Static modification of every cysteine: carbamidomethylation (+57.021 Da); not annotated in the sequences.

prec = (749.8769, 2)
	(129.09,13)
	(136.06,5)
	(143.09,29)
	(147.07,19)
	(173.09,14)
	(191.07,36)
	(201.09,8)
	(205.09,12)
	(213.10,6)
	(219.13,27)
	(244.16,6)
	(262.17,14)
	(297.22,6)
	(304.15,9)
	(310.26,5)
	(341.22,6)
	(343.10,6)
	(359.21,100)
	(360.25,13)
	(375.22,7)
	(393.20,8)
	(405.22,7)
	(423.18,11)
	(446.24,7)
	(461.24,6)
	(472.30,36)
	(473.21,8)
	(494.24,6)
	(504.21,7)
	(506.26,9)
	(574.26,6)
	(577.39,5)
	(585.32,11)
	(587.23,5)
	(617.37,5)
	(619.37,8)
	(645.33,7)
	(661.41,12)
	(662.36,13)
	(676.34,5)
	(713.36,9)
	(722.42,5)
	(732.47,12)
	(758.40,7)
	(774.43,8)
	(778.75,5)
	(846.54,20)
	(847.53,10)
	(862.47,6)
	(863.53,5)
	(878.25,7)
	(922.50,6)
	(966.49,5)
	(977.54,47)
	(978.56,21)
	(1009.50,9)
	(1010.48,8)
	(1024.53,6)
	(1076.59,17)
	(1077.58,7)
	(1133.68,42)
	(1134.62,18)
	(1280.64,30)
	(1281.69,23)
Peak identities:
- y1, 147.07
- y2, 262.17
- y3, 359.21
- y4, 472.30
- y5, 585.32
- y6, 732.47
- y7, 846.54
- y8, 977.54
- y9, 1076.59
- y10, 1133.68
- y11, 1280.64
- b2, 219.13
- b4, 423.18
- y1-18, 129.09
- y2-18, 244.16
- y3-18, 341.22
- b2-18, 201.09
- b4-18, 405.22
- b5-18, 504.21
- b9-18, 1009.50
- a2, 191.07
- a5, 494.24
- y3 13C, 360.25
- y4 13C, 473.21
- y7 13C, 847.53
- y8 13C, 978.56
- y9 13C, 1077.58
- y10 13C, 1134.62
- y11 13C, 1281.69
Proposed peptide: SMFGVMNFLLPDK
ID confidence: 99%
Lower-ranked matches: none close
Modified residues: none | Molecular formula: C69H107N15O18S2 | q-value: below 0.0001 | Protein: Phosphoenolpyruvate carboxykinase (ATP) (pckA, A9A589) | Residues whose order the peaks leave open: S1-M2

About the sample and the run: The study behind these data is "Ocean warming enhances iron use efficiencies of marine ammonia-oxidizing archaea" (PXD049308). This sample is of Nitrosopumilus maritimus SCM1 origin. Sample details: strain: SCM1; material: whole cells; medium: trace metal clean medium with 1 mM ammonia. Enzymatic digestion was performed using trypsin. Source instrument: Orbitrap Fusion. MS2 resolution: low (0.5 m/z tolerance).